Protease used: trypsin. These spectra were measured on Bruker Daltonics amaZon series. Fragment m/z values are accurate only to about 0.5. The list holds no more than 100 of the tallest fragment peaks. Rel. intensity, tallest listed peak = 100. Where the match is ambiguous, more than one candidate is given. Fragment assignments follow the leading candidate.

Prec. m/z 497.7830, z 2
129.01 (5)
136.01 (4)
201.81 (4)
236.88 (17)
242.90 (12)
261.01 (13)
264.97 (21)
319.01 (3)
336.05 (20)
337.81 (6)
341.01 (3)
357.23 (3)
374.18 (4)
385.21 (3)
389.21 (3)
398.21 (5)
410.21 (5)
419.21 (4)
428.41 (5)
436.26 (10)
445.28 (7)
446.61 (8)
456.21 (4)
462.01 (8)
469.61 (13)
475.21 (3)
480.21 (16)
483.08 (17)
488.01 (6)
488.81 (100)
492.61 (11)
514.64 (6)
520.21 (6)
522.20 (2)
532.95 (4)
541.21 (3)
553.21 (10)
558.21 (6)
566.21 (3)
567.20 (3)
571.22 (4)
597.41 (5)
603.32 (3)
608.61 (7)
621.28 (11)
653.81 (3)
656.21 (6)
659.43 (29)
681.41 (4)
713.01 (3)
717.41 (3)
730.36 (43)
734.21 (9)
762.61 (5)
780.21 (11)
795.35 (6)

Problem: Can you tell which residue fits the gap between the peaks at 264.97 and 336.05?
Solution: A residue mass of 71.04, that of alanine (A), matches the observed gap of 71.08.

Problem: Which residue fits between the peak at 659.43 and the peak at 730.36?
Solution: The interval measures 70.93 and matches alanine (A), residue mass 71.04.

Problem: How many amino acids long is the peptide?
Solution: The peptide is 9 residues long.

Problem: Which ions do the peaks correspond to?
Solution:
- 261.01: y2 +NK
- 374.18: y3 +L
- 445.28: y4 +A
- 558.21: y5 +L
- 659.43: y6 +T
- 730.36: y7 +A
- 264.97: b2 +TY
- 336.05: b3 +A
- 621.28: b6 +TLA
- 734.21: b7 +L
- 129.01: y1-H2O
- 242.90: y2-H2O
- 541.21: y5-NH3
- 419.21: b4-H2O
- 603.32: b6-H2O
- 236.88: a2
- 488.81: p-H2O^2
- 136.01: immonium Y

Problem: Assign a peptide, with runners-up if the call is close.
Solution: TYATLALNK
Confidence: almost certain, 99%

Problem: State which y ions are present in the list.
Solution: y2, y3, y4, y5, y6 and y7.

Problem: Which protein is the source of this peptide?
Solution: PEP-CTERM system associated protein (dsmv_0782, S7TFR9), residues 322 to 330.

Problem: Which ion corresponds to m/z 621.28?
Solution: You are looking at b6 at m/z 621.28, which corresponds to the first 6 residues (TYATLA), charge 1+.